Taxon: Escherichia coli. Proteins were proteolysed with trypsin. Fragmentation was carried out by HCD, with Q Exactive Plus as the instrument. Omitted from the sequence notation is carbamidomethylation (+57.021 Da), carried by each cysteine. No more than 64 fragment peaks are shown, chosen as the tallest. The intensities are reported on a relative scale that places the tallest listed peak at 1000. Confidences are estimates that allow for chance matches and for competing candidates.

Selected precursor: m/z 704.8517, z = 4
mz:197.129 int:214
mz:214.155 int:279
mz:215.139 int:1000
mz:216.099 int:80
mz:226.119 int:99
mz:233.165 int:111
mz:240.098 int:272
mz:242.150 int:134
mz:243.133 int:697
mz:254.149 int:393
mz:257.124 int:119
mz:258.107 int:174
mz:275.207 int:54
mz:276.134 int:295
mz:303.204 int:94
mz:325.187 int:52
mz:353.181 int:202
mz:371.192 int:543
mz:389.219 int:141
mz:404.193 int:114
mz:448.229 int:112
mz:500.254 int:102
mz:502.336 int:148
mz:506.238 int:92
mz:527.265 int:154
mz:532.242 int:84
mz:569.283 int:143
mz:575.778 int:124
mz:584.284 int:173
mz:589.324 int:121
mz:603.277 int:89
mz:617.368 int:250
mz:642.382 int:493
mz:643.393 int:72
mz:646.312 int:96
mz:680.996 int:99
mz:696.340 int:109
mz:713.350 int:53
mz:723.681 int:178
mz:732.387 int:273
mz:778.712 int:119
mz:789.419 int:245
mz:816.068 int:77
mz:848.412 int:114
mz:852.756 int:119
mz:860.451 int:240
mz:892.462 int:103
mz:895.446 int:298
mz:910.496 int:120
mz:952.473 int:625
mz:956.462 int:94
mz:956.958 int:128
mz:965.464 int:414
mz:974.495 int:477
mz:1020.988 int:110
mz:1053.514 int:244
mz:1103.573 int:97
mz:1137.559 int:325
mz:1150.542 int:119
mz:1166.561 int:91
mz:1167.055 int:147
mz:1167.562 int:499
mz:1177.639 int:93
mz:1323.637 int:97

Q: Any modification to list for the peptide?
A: No reportable modification.

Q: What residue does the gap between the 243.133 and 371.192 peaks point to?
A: Spacing 128.059 -> glutamine (Q), residue mass 128.059.

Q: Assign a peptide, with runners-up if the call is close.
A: IEQLFQQPHDGVTGVNTGYDDLNKK [99%]

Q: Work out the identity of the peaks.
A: 215.139 a(2) | 243.133 b(2) | 952.473 y(8) | 371.192 b(3) | 1167.562 y(10) | 965.464 y(18)++ | 895.446 y(7) | 276.134 int. FQ | 214.155 int. QL-CO | 732.387 y(6) | 240.098 int. EQ-H2O | 617.368 y(5) | 1053.514 y(9) | 353.181 b(3)-H2O | 258.107 int. EQ | 584.284 y(10)++ | 527.265 y(9)++ | 502.336 y(4) | 1167.055 y(21)++ | 389.219 int. QLF | 242.150 int. QL | 956.958 y(18)-NH3++ | 575.778 y(10)-NH3++ | 1150.542 y(10)-NH3 | 257.124 int. QQ | 848.412 y(16)++ | 404.193 int. FQQ | 448.229 y(7)++ | 1020.988 y(19)-NH3++ | 226.119 int. QP | 1323.637 y(12) | 1103.573 b(9)-H2O | 956.462 y(18)-H2O++ | 506.238 int. PHDGV | 216.099 int. NT | 816.068 y(22)+++ | 275.207 y(2)
Probably co-isolated: ASIYNAM[+15.9949]PLEGVK (2+), giving 303.204 y(3) | 642.382 y(6) | 789.419 y(7) | 860.451 y(8) | 974.495 y(9) | 1137.559 y(10)